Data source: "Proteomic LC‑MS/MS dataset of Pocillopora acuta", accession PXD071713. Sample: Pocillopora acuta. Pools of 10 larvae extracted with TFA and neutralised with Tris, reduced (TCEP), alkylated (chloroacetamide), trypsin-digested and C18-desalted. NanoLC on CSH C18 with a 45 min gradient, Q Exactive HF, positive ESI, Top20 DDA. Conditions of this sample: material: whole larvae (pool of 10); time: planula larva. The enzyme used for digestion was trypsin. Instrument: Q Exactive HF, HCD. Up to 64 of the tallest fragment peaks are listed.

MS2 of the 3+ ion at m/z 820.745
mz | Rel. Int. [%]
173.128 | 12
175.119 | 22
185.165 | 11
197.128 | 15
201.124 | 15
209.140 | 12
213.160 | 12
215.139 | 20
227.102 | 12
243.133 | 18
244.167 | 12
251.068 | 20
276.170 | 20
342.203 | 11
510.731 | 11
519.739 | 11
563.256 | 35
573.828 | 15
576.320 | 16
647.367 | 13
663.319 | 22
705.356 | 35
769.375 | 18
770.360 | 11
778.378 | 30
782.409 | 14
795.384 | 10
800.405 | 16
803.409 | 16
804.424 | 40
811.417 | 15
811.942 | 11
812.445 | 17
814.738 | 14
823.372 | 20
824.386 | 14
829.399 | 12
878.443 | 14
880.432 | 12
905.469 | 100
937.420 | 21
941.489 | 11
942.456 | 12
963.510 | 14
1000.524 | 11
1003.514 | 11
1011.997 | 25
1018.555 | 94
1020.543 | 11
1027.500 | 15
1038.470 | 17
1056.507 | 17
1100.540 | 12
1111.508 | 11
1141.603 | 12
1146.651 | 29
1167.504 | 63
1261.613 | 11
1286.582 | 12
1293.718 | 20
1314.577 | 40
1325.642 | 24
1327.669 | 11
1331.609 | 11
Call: DRYGAPYNTEFKLTVENLSSR 99%
Theoretical neutral mass: 2459.2081 Da; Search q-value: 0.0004; Precursor neutral mass: 2459.213 Da
Fragment annotation: 173.128 = int. TV-CO; 175.119 = y1; 197.128 = int. LT-H2O; 201.124 = int. TV; 215.139 = int. LT; 276.170 = int. FK; 510.731 = b9-H2O²⁺; 519.739 = b9²⁺; 563.256 = b5; 573.828 = y10²⁺; 576.320 = y5; 647.367 = y11²⁺; 705.356 = y6; 769.375 = b13-H2O²⁺; 778.378 = b13²⁺; 795.384 = a7; 804.424 = y7; 814.738 = prec-H2O³⁺; 823.372 = b7; 878.443 = b15²⁺; 905.469 = y8; 937.420 = b8; 1018.555 = y9; 1038.470 = b9; 1146.651 = y10; 1167.504 = b10; 1286.582 = a11; 1293.718 = y11; 1314.577 = b11